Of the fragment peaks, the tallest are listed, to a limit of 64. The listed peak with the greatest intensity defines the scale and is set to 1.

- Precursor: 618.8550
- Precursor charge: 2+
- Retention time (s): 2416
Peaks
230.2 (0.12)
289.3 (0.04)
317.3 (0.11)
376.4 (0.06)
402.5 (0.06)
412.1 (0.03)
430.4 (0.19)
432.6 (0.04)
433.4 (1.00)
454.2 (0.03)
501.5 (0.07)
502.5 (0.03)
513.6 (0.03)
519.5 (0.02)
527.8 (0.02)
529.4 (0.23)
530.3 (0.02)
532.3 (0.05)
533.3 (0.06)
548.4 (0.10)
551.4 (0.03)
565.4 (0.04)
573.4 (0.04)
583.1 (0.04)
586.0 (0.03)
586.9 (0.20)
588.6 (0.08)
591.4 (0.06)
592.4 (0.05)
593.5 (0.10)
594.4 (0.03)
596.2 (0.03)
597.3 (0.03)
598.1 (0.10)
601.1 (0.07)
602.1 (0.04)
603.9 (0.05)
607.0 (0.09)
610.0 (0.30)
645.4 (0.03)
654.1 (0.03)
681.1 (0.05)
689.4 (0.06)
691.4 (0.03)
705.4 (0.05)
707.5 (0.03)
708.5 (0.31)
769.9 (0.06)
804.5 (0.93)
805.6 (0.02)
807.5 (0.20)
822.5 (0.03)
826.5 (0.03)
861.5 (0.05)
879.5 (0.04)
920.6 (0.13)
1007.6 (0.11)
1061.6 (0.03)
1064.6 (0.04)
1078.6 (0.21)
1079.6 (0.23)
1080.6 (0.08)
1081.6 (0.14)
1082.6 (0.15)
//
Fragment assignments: {"a1": 289.3, "b1": 317.3, "y1": 376.4, "a2": 402.5, "b2": 430.4, "y2": 433.4, "a3": 501.5, "b3": 529.4, "y3": 548.4, "parent-H2O++": 610.0, "b4": 689.4, "y4-NH3": 691.4, "y4": 708.5, "b5": 804.5, "b5 iso1": 805.6, "y5": 807.5, "b6": 861.5, "y6": 920.6}
First choice: (+229.16)-SLVC(+57.02)DGK(+229.16) (0.99)
Mods: a TMT 6/10/11-plex tag on the N-terminus, carbamidomethylation on C4 and a TMT 6/10/11-plex tag on K7; Error: +0.4 ppm; Cleavages seen: 6 of 6; Taxon: Homo sapiens; Residues the ladder does not order: none

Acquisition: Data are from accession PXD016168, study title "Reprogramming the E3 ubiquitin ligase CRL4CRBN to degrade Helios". Sample origin: Homo sapiens. Sample details: run type: fraction series; strain: Jurkat; material: cells; health: T-cell acute lymphoblastic leukemia cell line; time: 4 hours; tmt channels: vehicle (DMSO) x3, ALV1 1 µM, ALV2 1 µM; fraction: 24. The digest was prepared with trypsin. Data were collected with CID fragmentation on Orbitrap Fusion Lumos. Fragment tolerance: 0.5 m/z.